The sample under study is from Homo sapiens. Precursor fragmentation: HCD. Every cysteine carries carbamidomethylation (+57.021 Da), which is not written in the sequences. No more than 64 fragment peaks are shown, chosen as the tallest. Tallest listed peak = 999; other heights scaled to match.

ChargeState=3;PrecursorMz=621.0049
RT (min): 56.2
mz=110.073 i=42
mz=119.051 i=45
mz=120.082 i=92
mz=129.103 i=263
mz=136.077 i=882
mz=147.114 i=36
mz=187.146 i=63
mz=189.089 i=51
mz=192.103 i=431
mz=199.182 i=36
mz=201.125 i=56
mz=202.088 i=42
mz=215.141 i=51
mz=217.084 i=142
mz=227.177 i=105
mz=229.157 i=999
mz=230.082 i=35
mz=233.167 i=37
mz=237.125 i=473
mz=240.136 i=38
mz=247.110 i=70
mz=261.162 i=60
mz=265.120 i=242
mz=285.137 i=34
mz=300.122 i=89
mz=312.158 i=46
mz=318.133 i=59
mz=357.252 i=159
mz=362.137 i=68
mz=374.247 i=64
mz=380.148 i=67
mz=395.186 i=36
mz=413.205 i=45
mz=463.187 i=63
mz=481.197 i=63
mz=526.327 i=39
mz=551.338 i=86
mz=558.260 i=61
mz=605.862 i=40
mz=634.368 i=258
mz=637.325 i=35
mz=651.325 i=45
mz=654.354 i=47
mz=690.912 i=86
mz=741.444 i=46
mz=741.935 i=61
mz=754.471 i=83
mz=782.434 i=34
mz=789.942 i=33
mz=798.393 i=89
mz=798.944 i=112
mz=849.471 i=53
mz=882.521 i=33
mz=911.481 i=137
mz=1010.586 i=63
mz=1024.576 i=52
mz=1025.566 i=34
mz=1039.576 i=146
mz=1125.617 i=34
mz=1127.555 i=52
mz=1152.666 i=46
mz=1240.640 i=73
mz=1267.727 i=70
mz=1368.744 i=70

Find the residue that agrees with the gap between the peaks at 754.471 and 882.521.
They sit 128.050 apart, and that matches glutamine (Q) (residue mass 128.059).

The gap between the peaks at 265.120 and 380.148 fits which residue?
Taking the difference yields 115.028, in agreement with aspartate (D), residue mass 115.027.

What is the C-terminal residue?
Leucine or isoleucine, L/I.

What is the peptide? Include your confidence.
  YTDTLGSIQQHFLKPL: 0.99

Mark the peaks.
110.073 is imm. H, 120.082 is imm. F, 136.077 is imm. Y, 187.146 is int(TL-CO), 189.089 is int(TD-CO), 201.125 is int(SI), 215.141 is int(TL), 217.084 is int(TD), 229.157 is y(2), 233.167 is int(FL-CO), 237.125 is a(2), 247.110 is b(2)-H2O, 261.162 is int(FL), 265.120 is b(2), 285.137 is int(HF), 300.122 is int(TDT-H2O), 318.133 is int(TDT), 357.252 is y(3), 362.137 is b(3)-H2O, 380.148 is b(3), 463.187 is b(4)-H2O, 481.197 is b(4), 605.862 is y(10)^2+, 634.368 is y(11)^2+, 690.912 is y(12)^2+, 754.471 is y(6), 789.942 is y(14)-H2O^2+, 798.944 is y(14)^2+, 849.471 is y(15)^2+, 882.521 is y(7), 1010.586 is y(8), 1267.727 is y(11)

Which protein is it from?
Proto-oncogene vav (VAV1, P15498), residues 209 to 224.

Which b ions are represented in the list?
b2, b3 and b4.

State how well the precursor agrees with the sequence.
theoretical_mz=621.0000; error=+7.9 ppm.

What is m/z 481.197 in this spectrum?
m/z: 481.197 | Ion: b(4) | Description: the first 4 residues (YTDT), charge 1+